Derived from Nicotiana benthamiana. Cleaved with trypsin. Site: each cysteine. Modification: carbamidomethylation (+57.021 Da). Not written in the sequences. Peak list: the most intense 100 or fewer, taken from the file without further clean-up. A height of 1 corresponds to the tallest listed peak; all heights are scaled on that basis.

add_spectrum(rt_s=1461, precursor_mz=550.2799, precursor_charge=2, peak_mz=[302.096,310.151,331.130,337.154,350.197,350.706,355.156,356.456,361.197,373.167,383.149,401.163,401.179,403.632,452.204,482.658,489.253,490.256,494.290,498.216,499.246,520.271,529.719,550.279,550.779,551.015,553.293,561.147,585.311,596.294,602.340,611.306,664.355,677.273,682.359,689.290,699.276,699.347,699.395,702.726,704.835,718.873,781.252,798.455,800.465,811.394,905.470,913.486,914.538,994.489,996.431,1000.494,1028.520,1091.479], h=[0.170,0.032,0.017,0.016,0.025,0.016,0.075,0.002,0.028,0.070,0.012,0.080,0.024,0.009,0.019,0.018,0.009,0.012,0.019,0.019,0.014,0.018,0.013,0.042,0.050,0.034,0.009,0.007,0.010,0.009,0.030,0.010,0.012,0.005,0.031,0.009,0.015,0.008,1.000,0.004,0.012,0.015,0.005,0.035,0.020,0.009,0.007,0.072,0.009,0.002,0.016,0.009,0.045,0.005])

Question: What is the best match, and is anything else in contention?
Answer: ADDVPLQWR (confidence 0.99)

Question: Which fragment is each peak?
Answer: 361.20 (y(2) +WR), 489.25 (y(3) +Q), 602.34 (y(4) +L), 699.40 (y(5) +P), 350.20 (y(5)(2+)), 798.46 (y(6) +V), 913.49 (y(7) +D), 1028.52 (y(8) +D), 302.10 (b(3) +ADD), 401.16 (b(4) +V), 498.22 (b(5) +P), 611.31 (b(6) +L), 585.31 (y(4)-17), 682.36 (y(5)-17), 383.15 (b(4)-18), 373.17 (a(4)), 550.28 (prec(2+)), 550.78 (prec(2+) 13C)

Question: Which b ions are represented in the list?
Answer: b3, b4, b5 and b6.

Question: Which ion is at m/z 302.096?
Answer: That's b(3) at m/z 302.096, in other words the first 3 residues (ADD), charge 1+.